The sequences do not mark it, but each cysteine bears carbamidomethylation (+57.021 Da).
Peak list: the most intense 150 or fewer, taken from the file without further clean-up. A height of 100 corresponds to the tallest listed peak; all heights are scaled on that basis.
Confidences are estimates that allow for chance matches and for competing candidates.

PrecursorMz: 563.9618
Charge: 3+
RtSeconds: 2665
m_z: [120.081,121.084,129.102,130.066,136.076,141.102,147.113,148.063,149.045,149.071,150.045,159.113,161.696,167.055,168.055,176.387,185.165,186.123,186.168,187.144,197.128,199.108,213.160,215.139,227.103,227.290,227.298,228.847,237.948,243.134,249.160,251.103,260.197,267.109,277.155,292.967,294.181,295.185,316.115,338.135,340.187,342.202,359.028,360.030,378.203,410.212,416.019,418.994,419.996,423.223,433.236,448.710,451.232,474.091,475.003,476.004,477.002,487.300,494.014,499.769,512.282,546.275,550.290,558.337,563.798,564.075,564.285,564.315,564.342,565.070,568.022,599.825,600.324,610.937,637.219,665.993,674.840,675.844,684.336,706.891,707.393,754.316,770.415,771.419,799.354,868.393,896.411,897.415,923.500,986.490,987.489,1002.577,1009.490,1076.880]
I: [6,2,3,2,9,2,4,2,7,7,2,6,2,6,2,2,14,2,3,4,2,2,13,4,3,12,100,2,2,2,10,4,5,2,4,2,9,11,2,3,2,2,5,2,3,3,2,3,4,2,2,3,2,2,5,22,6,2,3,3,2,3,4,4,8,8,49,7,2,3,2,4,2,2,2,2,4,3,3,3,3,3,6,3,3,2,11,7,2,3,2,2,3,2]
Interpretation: IVEPEILPDGDHDLK (99%)
Chemical formula: C75H120N18O26
Intensity explained: 16%
Cleavages seen: 9 of 14
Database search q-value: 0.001
Termini: one end was not made by the enzyme
Interpreted peaks: 147.113 is y1, 260.197 is y2, 512.282 is y4, 684.336 is y6, 799.354 is y7, 896.411 is y8, 448.710 is y8(2+), 1009.490 is y9, 674.840 is y12(2+), 213.160 is b2, 342.202 is b3, 129.102 is y1-H2O, 550.290 is b5-H2O, 185.165 is a2, 186.168 is a2 13C, 897.415 is y8 13C

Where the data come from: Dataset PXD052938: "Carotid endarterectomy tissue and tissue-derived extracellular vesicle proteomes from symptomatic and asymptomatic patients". Sample organism: Homo sapiens. Enzymatic digestion was performed using trypsin. The measurements used Orbitrap Exploris 480 as the mass spectrometer and HCD for fragmentation.